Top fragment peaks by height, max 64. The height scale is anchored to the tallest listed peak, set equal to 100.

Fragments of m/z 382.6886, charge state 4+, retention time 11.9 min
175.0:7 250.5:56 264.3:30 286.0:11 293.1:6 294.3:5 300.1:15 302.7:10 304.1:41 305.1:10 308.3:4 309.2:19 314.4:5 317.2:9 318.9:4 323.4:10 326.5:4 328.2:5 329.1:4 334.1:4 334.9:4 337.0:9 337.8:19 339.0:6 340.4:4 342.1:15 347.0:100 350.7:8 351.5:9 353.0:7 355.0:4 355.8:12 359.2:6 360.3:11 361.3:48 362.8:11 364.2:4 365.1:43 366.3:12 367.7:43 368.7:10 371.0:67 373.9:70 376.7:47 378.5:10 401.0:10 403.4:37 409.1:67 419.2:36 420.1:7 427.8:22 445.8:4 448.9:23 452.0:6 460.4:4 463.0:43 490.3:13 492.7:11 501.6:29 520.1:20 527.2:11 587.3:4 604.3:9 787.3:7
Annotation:
- 347.0: b6+++
- 371.0: y6++ or b7+++
- 409.1: b8+++
- 463.0: b5++
- 304.1: y2
- 419.2: y3
- 264.3: b2++
- 501.6: y8++
- 427.8: y7++
- 520.1: b6++
- 337.8: b3++
- 490.3: y4
- 527.2: b2
- 378.5: p-H2O++++
- 302.7: y5++
- 604.3: y5
- 420.1: y3 M+1
- 175.0: y1
- 787.3: b4
- 587.3: y5-NH3
Putative peptide: (tmt)-C(cam)HFIHNADER (high)
Modified residues: a TMT 6/10/11-plex tag on the N-terminus and carbamidomethylation on C1
Molecular formula: C62[13C]4H99N20[15N]O19S
Theoretical neutral mass: 1526.7251 Da
Mass error: +0.1 ppm
Intensity explained: 46%
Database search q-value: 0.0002
Source protein: mRNA decay activator protein ZFP36L2 (ZFP36L2, P47974)
Location: 212-221
Species: Homo sapiens
Neutral mass: 1526.725 Da
Order not fixed by the main ion series: C1-H2

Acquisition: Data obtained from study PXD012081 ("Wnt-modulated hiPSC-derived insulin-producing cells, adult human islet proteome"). The analysed material came from Homo sapiens. Recorded for this sample: run type: fraction series; material: hiPSC-derived pancreatic endocrine cells and adult pancreatic islets (mixed in TMT pool); extract: basic pH reversed-phase peptide fraction. Proteins were proteolysed with trypsin. Mass spectrometer: Orbitrap Fusion. Fragmentation method: CID. Fragment tolerance: 0.5 m/z.